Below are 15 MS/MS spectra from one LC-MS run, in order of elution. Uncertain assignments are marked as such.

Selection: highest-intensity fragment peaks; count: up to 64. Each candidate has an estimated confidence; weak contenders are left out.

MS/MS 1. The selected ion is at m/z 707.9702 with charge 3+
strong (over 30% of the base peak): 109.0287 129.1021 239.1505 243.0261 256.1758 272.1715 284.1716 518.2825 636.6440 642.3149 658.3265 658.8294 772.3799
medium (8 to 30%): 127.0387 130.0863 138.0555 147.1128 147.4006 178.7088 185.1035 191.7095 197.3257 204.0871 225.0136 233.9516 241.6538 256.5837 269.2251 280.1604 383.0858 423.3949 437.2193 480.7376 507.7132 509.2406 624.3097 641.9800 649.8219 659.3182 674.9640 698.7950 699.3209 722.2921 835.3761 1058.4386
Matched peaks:
m/z 518.2825: y4
m/z 239.1505: b2-17
m/z 129.1021: y1-18
m/z 772.3799: y7-98
m/z 256.1758: b2
m/z 284.1716: y2
m/z 624.3097: b6-98
m/z 480.7376: y9-98^2
m/z 437.2193: y8-98^2
m/z 130.0863: y1-17
m/z 722.2921: b6
m/z 835.3761: b7
m/z 1058.4386: y9
m/z 147.1128: y1
Top candidate: VRPSS[Phospho]DLNNSTGQS[Phospho]PHHK picked at isotope +1
ID confidence: uncertain
Alternative assignments: VRPS[Phospho]SDLNNSTGQS[Phospho]PHHK picked at isotope +1 [uncertain]
These differ only in where the modification sits.
Taxon: Homo sapiens | Measured neutral mass: 2120.889 Da (M+1 peak)

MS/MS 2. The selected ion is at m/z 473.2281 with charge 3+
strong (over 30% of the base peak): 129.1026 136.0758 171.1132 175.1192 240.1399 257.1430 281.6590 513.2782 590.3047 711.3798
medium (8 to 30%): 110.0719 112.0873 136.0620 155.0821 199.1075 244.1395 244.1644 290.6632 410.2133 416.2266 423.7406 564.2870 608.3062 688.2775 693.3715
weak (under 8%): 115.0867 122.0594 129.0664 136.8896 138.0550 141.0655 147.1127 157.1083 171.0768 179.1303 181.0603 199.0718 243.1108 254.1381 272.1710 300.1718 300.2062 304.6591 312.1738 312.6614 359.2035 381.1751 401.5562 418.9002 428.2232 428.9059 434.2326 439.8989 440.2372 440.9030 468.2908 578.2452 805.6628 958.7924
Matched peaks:
m/z 513.2782: y5
m/z 175.1192: y1
m/z 257.1430: y5^2
m/z 711.3798: y7
m/z 688.2775: b6-18
m/z 410.2133: b4-98
m/z 416.2266: y4
m/z 244.1395: b2
m/z 112.0873: imm R-17
m/z 693.3715: y7-18
m/z 440.2372: prec-98^3
m/z 157.1083: y1-18
m/z 304.6591: b6-98^2
m/z 359.2035: y3
m/z 254.1381: b5-98^2
Top candidate: RSPS[Phospho]PTPTPGPSR picked at isotope +1
ID confidence: favoured
Alternative assignments: RSPSPT[Phospho]PTPGPSR picked at isotope +1 [outside chance]
These differ only in where the modification sits.
Taxon: Homo sapiens | Measured neutral mass: 1416.662 Da (M+1 peak)

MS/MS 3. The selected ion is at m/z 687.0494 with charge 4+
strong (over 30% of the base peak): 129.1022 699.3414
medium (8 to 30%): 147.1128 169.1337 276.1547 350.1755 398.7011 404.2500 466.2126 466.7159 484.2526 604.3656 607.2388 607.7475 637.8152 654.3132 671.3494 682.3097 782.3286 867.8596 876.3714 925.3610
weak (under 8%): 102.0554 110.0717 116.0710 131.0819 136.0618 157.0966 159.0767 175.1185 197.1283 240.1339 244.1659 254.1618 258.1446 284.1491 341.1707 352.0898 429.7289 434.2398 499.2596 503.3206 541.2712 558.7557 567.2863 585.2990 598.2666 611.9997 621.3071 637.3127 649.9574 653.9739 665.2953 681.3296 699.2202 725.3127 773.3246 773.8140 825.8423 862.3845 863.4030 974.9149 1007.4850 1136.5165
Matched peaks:
m/z 699.3414: b6
m/z 129.1022: y1-18
m/z 876.3714: y15-98^2
m/z 169.1337: int(PV-28)
m/z 404.2500: y3
m/z 925.3610: y15^2
m/z 350.1755: b6^2
m/z 782.3286: y13-98^2
m/z 682.3097: b6-17
m/z 671.3494: a6
m/z 276.1547: y2
m/z 398.7011: b7^2
m/z 484.2526: b4
m/z 147.1128: y1
m/z 604.3656: y5
m/z 102.0554: imm E
m/z 585.2990: b5
m/z 258.1446: y2-18
m/z 825.8423: y14-98^2
m/z 1136.5165: y9
m/z 254.1618: b2
m/z 1007.4850: y8
m/z 725.3127: y12-98^2
m/z 681.3296: b6-18
m/z 197.1283: int(PV)
m/z 503.3206: y4
m/z 341.1707: b6-18^2
m/z 284.1491: b5-18^2
m/z 567.2863: b5-18
Top candidate: RPTETNPVTSNS[Phospho]DEEC[Carbamidomethyl]NETVKEK picked at isotope +1
ID confidence: probable
Alternative assignments: RPTETNPVTS[Phospho]NSDEEC[Carbamidomethyl]NETVKEK picked at isotope +1 [outside chance]
These differ only in where the modification sits.
Monoisotopic mass: 2743.1644 Da | Matched intensity: 66% | Taxon: Homo sapiens | Measured neutral mass: 2744.168 Da (M+1 peak)

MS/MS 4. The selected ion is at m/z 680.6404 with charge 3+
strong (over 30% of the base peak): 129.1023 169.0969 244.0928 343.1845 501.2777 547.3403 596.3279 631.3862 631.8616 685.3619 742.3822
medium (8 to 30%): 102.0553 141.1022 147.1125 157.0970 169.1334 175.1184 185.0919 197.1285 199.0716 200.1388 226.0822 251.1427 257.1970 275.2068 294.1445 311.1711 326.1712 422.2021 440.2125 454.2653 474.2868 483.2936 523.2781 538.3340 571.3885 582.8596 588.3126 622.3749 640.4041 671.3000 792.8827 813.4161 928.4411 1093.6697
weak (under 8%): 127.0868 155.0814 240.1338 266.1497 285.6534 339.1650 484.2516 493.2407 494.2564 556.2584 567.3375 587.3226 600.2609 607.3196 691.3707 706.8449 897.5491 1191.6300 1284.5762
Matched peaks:
m/z 685.3619: y6
m/z 501.2777: y4
m/z 742.3822: y7
m/z 244.0928: b2
m/z 343.1845: y6^2
m/z 226.0822: b2-18
m/z 588.3126: y5
m/z 813.4161: y8
m/z 251.1427: y4^2
m/z 440.2125: b4-18
m/z 102.0553: a1
m/z 792.8827: y16-98^2
m/z 175.1184: y1
m/z 928.4411: y9
m/z 339.1650: b3-18
m/z 1284.5762: y13-98
m/z 706.8449: y14-98^2
m/z 285.6534: y5-18^2
m/z 484.2516: y4-17
Top candidate: ENITAKAS[Phospho]SEDAGPSPQTR picked at isotope +1
ID confidence: uncertain
Alternative assignments: ENITAKASS[Phospho]EDAGPSPQTR picked at isotope +1 [uncertain]
These differ only in where the modification sits.
Taxon: Homo sapiens | Measured neutral mass: 2038.899 Da (M+1 peak)

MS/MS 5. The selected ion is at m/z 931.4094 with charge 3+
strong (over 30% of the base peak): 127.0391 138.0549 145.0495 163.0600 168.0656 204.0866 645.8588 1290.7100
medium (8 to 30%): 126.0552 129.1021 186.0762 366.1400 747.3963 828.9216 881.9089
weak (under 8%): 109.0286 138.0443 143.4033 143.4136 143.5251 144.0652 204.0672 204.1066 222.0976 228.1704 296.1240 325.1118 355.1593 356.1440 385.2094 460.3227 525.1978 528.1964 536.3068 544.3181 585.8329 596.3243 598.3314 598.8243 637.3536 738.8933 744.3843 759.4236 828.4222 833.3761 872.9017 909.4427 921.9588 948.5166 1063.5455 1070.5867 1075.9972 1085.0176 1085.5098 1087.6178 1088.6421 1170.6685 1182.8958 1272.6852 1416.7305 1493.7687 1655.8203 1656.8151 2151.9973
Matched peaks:
m/z 129.1021: y1-18
m/z 921.9588: y17^2
m/z 1085.5098: y20^2 13C
m/z 744.3843: y14^2
m/z 759.4236: y7
m/z 2151.9973: y20-17
m/z 1085.0176: y20^2
m/z 460.3227: y4
m/z 525.1978: b5-98
m/z 1075.9972: y20-18^2
Top candidate: DNS[Phospho]PEPNDPEEPQEVSSTPSDKKGK picked at isotope +1
ID confidence: uncertain
Alternative assignments: none
Measured neutral mass: 2791.206 Da (M+1 peak)

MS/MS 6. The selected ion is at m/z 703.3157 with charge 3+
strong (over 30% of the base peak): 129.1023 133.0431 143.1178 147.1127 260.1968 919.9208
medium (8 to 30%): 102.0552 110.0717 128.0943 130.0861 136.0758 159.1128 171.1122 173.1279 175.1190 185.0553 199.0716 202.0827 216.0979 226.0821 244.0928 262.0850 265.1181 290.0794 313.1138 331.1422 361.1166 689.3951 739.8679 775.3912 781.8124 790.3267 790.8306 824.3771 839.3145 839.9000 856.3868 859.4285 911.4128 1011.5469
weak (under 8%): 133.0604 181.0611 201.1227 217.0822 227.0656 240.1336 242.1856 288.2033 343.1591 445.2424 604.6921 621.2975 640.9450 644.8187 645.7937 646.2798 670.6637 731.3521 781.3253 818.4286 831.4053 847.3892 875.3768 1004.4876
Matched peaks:
m/z 143.1178: a2
m/z 260.1968: y2
m/z 129.1023: y1-18
m/z 133.0431: imm C(cam)
m/z 919.9208: y17-98^2
m/z 147.1127: y1
m/z 171.1122: b2
m/z 775.3912: y15-98^2
m/z 739.8679: y14-98^2
m/z 102.0552: imm E
m/z 331.1422: b3
m/z 130.0861: y1-17
m/z 110.0717: imm H
m/z 361.1166: int(C[Carbamidomethyl]EA)
m/z 824.3771: y15^2
m/z 1011.5469: y10-18
m/z 242.1856: y2-18
m/z 875.3768: b17-98^2
m/z 646.2798: y17^3
m/z 731.3521: y13^2
Top candidate: AVC[Carbamidomethyl]EADQS[Phospho]HGGPRSLSDIK picked at isotope +1
ID confidence: probable
Alternative assignments: none
Monoisotopic mass: 2105.9201 Da | Matched intensity: 52% | Measured neutral mass: 2106.925 Da (M+1 peak)

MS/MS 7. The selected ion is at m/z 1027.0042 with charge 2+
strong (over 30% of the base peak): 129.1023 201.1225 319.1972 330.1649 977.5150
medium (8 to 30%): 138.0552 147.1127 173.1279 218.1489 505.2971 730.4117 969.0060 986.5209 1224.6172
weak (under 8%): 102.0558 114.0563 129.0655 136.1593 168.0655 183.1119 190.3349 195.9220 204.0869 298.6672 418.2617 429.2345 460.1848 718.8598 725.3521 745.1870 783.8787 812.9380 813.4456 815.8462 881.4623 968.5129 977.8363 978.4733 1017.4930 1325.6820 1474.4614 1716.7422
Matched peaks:
m/z 977.5150: prec-98^2
m/z 201.1225: b2
m/z 129.1023: y1-18
m/z 330.1649: b3
m/z 319.1972: y3
m/z 173.1279: a2
m/z 730.4117: y7
m/z 1224.6172: b12-98
m/z 147.1127: y1
m/z 218.1489: y2
m/z 505.2971: y5
m/z 813.4456: y8-98
m/z 1017.4930: prec-18^2
m/z 429.2345: b4
m/z 102.0558: imm E
m/z 418.2617: y4
m/z 812.9380: y16-98^2
m/z 183.1119: b2-18
Top candidate: TVEVAEGEAVRT[Phospho]PQSVTAK picked at isotope +1
ID confidence: secure
Alternative assignments: none
Monoisotopic mass: 2050.9936 Da | Matched intensity: 73% | Taxon: Homo sapiens | Measured neutral mass: 2051.994 Da (M+1 peak)

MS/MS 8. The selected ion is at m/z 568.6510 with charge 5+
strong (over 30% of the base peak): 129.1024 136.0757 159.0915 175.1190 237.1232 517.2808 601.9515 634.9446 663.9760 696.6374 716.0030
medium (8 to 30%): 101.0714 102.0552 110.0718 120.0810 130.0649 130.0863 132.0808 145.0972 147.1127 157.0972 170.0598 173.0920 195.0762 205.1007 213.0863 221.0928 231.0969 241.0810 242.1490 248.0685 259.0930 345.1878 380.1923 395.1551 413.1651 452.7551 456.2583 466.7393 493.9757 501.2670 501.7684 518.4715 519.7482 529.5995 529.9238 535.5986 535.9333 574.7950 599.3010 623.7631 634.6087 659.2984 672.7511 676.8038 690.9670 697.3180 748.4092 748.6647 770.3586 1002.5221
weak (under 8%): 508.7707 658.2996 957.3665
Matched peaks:
m/z 517.2808: y9^2
m/z 136.0757: imm Y
m/z 159.0915: imm W
m/z 175.1190: y1
m/z 241.0810: b2-18
m/z 120.0810: imm F
m/z 574.7950: y10^2
m/z 748.4092: y7
m/z 413.1651: b4-18
m/z 231.0969: a2
m/z 102.0552: a1
m/z 259.0930: b2
m/z 345.1878: y9^3
m/z 452.7551: y8^2
m/z 508.7707: y9-17^2
Top candidate: EEATY[Phospho]GVWAERDSDDERPSFGGKR picked at isotope +2
ID confidence: uncertain
Alternative assignments: EEAT[Phospho]YGVWAERDSDDERPSFGGKR picked at isotope +2 [outside chance]; EEATYGVWAERDS[Phospho]DDERPSFGGKR picked at isotope +2 [outside chance]
These differ only in where the modification sits.
Taxon: Homo sapiens | Measured neutral mass: 2838.219 Da (M+2 peak)

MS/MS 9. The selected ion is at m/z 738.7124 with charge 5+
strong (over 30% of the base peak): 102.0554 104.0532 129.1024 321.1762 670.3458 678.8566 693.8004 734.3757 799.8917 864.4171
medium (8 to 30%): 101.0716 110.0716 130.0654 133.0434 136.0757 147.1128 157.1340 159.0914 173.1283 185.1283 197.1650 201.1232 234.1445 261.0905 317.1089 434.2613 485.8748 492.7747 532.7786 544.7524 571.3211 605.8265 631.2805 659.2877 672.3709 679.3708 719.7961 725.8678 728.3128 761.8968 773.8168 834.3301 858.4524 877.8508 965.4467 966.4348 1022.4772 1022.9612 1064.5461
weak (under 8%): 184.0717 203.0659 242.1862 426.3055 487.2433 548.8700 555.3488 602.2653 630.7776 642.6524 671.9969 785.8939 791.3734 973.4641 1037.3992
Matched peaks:
m/z 734.3757: b13^2
m/z 129.1024: y1-18
m/z 321.1762: y3
m/z 670.3458: b12^2
m/z 104.0532: imm M
m/z 864.4171: b15^2
m/z 799.8917: b14^2
m/z 102.0554: imm E
m/z 693.8004: y13-98^2
m/z 571.3211: y5
m/z 434.2613: y4
m/z 659.2877: y12^2
m/z 672.3709: y6
m/z 147.1128: y1
m/z 965.4467: b17^2
m/z 234.1445: y2
m/z 173.1283: int(LS-28)
m/z 159.0914: imm W
m/z 133.0434: imm C(cam)
m/z 858.4524: y7
m/z 261.0905: int(ME)
m/z 1022.4772: b18^2
m/z 605.8265: b11^2
m/z 101.0716: imm Q
m/z 110.0716: imm H
m/z 544.7524: y9^2
m/z 201.1232: int(LS)
m/z 725.8678: b13-17^2
m/z 185.1283: int(IA)
m/z 157.1340: int(IA-28)
m/z 773.8168: y14-98^2
m/z 317.1089: int(SDN)
m/z 631.2805: y11^2 13C
m/z 492.7747: b9^2
m/z 791.3734: b14-17^2
m/z 555.3488: b5
m/z 630.7776: y11^2
m/z 487.2433: y8^2
m/z 203.0659: int(SD)
m/z 973.4641: y8
m/z 602.2653: y10^2
m/z 242.1862: b2
m/z 426.3055: b4
m/z 548.8700: y14^3
Top candidate: KIALESEGRPEEQMESDNC[Carbamidomethyl]S[Phospho]GGDDDWTHLSSK picked at isotope +2
ID confidence: probable
Alternative assignments: KIALESEGRPEEQMESDN[Deamidated]C[Carbamidomethyl]S[Phospho]GGDDDWTHLSSK picked at isotope +1 [outside chance]
Either deamidation, or the instrument picked a heavier isotope.
Monoisotopic mass: 3686.5138 Da | Matched intensity: 77% | Taxon: Homo sapiens | Measured neutral mass: 3688.526 Da (M+2 peak)

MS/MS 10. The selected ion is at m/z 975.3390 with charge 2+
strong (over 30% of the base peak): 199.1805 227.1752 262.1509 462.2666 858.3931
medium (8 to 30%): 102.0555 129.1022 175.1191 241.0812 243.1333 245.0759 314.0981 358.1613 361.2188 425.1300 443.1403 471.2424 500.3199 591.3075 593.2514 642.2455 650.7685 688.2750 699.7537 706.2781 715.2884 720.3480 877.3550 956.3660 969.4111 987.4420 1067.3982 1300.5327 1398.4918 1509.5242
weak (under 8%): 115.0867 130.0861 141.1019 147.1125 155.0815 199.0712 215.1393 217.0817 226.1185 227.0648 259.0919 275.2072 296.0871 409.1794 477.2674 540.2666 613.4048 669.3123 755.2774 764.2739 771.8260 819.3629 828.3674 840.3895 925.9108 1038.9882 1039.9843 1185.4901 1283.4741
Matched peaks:
m/z 199.1805: a2
m/z 262.1509: y2
m/z 227.1752: b2
m/z 462.2666: y4
m/z 175.1191: y1
m/z 361.2188: y3
m/z 102.0555: imm E
m/z 591.3075: y5
m/z 245.0759: int(ED)
m/z 243.1333: int(LE)
m/z 720.3480: y6
m/z 358.1613: int(LED)
m/z 956.3660: y8-98
m/z 471.2424: b4
m/z 241.0812: int(EE-18)
m/z 669.3123: b6-98
m/z 227.0648: int(ED-18)
m/z 259.0919: int(EE)
m/z 217.0817: int(ED-28)
m/z 540.2666: b5-98
m/z 215.1393: int(LE-28)
Top candidate: LLEDS[Phospho]EES[Phospho]S[Phospho]EETVSR
ID confidence: secure
Alternative assignments: none
Monoisotopic mass: 1948.6629 Da | Precursor error: +0.3 ppm | Matched intensity: 52% | Taxon: Homo sapiens | Measured neutral mass: 1948.663 Da

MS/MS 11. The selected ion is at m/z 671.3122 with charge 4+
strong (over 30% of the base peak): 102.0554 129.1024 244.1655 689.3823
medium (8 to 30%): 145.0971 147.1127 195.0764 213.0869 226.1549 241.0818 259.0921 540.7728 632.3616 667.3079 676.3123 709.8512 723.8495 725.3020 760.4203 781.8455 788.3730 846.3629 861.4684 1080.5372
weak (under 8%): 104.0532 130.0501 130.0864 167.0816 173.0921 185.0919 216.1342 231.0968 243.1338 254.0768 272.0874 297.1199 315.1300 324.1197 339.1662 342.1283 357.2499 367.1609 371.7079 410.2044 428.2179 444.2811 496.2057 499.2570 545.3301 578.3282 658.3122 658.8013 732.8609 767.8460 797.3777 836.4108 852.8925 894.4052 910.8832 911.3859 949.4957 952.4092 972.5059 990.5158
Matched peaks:
m/z 244.1655: y2
m/z 689.3823: y7
m/z 129.1024: y1-18
m/z 102.0554: imm E
m/z 760.4203: y8
m/z 676.3123: b12-98^2
m/z 725.3020: b12^2
m/z 226.1549: y2-18
m/z 241.0818: int(EE-18)
m/z 213.0869: int(ET-18)
m/z 632.3616: y6
m/z 147.1127: y1
m/z 861.4684: y9
m/z 846.3629: b14^2
m/z 145.0971: int(TA-28)
m/z 1080.5372: b9
m/z 259.0921: int(EE)
m/z 781.8455: b13^2
m/z 540.7728: b9^2
m/z 104.0532: imm M
m/z 173.0921: int(TA)
m/z 243.1338: int(EL)
m/z 949.4957: b8
m/z 444.2811: y4
m/z 545.3301: y5
m/z 990.5158: y10
m/z 357.2499: y3
m/z 911.3859: b15^2 13C
m/z 797.3777: b14-98^2
m/z 231.0968: int(ET)
m/z 972.5059: y10-18
m/z 952.4092: b16-18^2
m/z 836.4108: b7
m/z 216.1342: b2
m/z 732.8609: b13-98^2
m/z 910.8832: b15^2
m/z 371.7079: y8-18^2
m/z 578.3282: b5
m/z 130.0864: y1-17
Top candidate: KSFSKEELMS[Phospho]SDLEETAGSTSIPK picked at isotope +1
ID confidence: favoured
Alternative assignments: KSFSKEELMSS[Phospho]DLEETAGSTSIPK picked at isotope +1 [outside chance]
These differ only in where the modification sits.
Taxon: Homo sapiens | Measured neutral mass: 2681.220 Da (M+1 peak)

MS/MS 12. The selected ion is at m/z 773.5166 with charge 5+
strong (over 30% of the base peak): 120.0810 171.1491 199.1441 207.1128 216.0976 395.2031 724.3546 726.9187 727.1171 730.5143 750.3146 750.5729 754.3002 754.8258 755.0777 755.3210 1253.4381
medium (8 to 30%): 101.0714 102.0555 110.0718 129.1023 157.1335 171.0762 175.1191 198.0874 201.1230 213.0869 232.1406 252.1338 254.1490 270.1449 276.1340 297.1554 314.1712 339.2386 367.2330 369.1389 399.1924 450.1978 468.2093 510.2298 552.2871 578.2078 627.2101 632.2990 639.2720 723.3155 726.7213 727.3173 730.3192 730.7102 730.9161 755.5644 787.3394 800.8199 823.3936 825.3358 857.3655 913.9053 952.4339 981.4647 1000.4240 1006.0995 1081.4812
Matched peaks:
m/z 120.0810: imm F
m/z 216.0976: b2
m/z 175.1191: y1
m/z 632.2990: b6-98
m/z 399.1924: b4-17
m/z 198.0874: b2-18
m/z 101.0714: a1
m/z 297.1554: b3-18
m/z 110.0718: imm H
m/z 102.0555: imm E
Top candidate: QSVTS[Phospho]FPDADAFHHQVHDDDLLS[Phospho]SSEEEC[Carbamidomethyl]KDR picked at isotope +2
ID confidence: outside chance
Alternative assignments: QSVTSFPDADAFHHQVHDDDLLS[Phospho]SS[Phospho]EEEC[Carbamidomethyl]KDR picked at isotope +2 [outside chance]; QSVTSFPDADAFHHQVHDDDLLS[Phospho]S[Phospho]SEEEC[Carbamidomethyl]KDR picked at isotope +2 [outside chance]; QSVTS[Phospho]FPDADAFHHQVHDDDLLSS[Phospho]SEEEC[Carbamidomethyl]KDR picked at isotope +2 [outside chance]
These differ only in where the modification sits.
Measured neutral mass: 3862.547 Da (M+2 peak)

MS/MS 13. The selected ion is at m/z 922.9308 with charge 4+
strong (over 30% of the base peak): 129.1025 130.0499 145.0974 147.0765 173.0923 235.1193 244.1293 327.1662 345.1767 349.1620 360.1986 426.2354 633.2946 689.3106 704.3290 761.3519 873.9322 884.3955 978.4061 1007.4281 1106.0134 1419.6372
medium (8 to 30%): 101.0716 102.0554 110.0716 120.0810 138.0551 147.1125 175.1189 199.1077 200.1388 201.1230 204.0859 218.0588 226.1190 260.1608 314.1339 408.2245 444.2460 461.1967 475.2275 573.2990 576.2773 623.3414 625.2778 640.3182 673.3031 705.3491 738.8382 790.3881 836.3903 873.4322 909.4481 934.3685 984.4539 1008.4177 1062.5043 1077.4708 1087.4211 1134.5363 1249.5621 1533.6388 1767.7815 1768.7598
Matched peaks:
m/z 633.2946: y6
m/z 978.4061: y10
m/z 884.3955: y18^2
m/z 173.0923: b2
m/z 761.3519: y8
m/z 426.2354: b5-18
m/z 327.1662: b4-18
m/z 235.1193: int(PH)
m/z 145.0974: a2
m/z 360.1986: y3
m/z 1106.0134: y23^2
m/z 689.3106: b12^2
m/z 1419.6372: y15
m/z 244.1293: b3
m/z 349.1620: int(PHN)
m/z 345.1767: b4
m/z 704.3290: y7
m/z 444.2460: b5
m/z 1062.5043: y22^2
m/z 576.2773: y5
m/z 175.1189: y1
m/z 101.0716: imm Q
m/z 1767.7815: y18
m/z 984.4539: y20^2
m/z 625.2778: b11^2
m/z 1249.5621: b11
m/z 640.3182: b12-98^2
m/z 1077.4708: y11
m/z 226.1190: b3-18
m/z 738.8382: b13^2
m/z 120.0810: imm F
m/z 218.0588: int(GC[Carbamidomethyl])
m/z 461.1967: y9^2
m/z 102.0554: imm E
m/z 201.1230: int(TV)
m/z 573.2990: b6-18
m/z 475.2275: y4
m/z 110.0716: imm H
m/z 1134.5363: b21^2
Top candidate: TAATVFSKS[Phospho]FEQVSGVTVPHNPSSAVGC[Carbamidomethyl]GAGTDANR picked at isotope +2
ID confidence: favoured
Alternative assignments: TAATVFS[Phospho]KSFEQVSGVTVPHNPSSAVGC[Carbamidomethyl]GAGTDANR picked at isotope +2 [outside chance]
These differ only in where the modification sits.
Taxon: Homo sapiens | Measured neutral mass: 3687.694 Da (M+2 peak)

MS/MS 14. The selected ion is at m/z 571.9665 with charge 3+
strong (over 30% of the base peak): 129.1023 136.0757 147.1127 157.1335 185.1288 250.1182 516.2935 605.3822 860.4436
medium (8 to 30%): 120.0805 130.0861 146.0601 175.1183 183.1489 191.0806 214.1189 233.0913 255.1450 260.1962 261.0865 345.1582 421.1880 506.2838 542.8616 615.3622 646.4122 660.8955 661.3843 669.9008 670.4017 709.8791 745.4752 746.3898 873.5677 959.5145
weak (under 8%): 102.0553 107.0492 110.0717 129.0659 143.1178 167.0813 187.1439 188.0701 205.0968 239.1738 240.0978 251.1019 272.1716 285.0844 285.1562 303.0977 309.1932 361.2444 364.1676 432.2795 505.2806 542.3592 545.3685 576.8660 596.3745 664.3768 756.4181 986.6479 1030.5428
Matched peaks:
m/z 250.1182: a2
m/z 136.0757: imm Y
m/z 605.3822: y12-98^2
m/z 129.1023: y1-18
m/z 147.1127: y1
m/z 745.4752: y7
m/z 260.1962: y2
m/z 646.4122: y6
m/z 670.4017: y13-98^2 13C
m/z 130.0861: y1-17
m/z 709.8791: y13-18^2
m/z 261.0865: b2-17
m/z 669.9008: y13-98^2
m/z 873.5677: y8
m/z 102.0553: imm E
m/z 361.2444: y3
m/z 576.8660: y11-98^2
m/z 542.3592: y10^2
m/z 986.6479: y9
m/z 545.3685: y5
m/z 432.2795: y4
Top candidate: NYEGS[Phospho]PIKVTLATLK
ID confidence: secure
Alternative assignments: none
Monoisotopic mass: 1712.8750 Da | Precursor error: +1.6 ppm | Matched intensity: 44% | Taxon: Homo sapiens | Measured neutral mass: 1712.878 Da

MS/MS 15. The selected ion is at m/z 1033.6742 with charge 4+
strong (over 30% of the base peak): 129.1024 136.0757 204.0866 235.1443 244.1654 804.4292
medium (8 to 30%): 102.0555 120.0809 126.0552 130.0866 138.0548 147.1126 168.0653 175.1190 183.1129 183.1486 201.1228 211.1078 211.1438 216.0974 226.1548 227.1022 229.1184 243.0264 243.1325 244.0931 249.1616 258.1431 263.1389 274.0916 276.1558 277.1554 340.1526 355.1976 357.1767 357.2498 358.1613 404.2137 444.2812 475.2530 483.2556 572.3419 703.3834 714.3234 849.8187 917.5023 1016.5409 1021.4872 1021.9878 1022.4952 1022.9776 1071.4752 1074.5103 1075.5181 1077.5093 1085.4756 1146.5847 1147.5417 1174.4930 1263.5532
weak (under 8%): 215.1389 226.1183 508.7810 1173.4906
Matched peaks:
m/z 244.1654: y2
m/z 136.0757: imm Y
m/z 804.4292: y7
m/z 235.1443: a2
m/z 129.1024: y1-18
m/z 444.2812: y4
m/z 147.1126: y1
m/z 263.1389: b2
m/z 1146.5847: y10
m/z 572.3419: y5
m/z 703.3834: y6
m/z 226.1548: y2-18
m/z 102.0555: imm E
m/z 130.0866: y1-17
m/z 1174.4930: b21-98^2
m/z 357.2498: y3
m/z 355.1976: int(EKP)
m/z 849.8187: b14-18^2
Top candidate: YVES[Phospho]DDEKPLDDETVNEDASNENS[Phospho]ENDITMQSLPK picked at isotope +1
ID confidence: outside chance
Alternative assignments: YVES[Phospho]DDEKPLDDET[Phospho]VNEDASNENSENDITMQSLPK picked at isotope +1 [outside chance]; YVES[Phospho]DDEKPLDDETVNEDAS[Phospho]NENSENDITMQSLPK picked at isotope +1 [outside chance]; YVESDDEKPLDDET[Phospho]VNEDASNENS[Phospho]ENDITMQSLPK picked at isotope +1 [outside chance]
These differ only in where the modification sits.
Measured neutral mass: 4130.668 Da (M+1 peak)

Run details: Material from Homo sapiens was analysed. The sample: health: multiple myeloma; strain: AMO-1; extract: phosphopeptide enrichment (Fe3+-IMAC). Protease for the digest: trypsin. Tandem mass spectra were obtained on Q Exactive Plus by means of HCD fragmentation.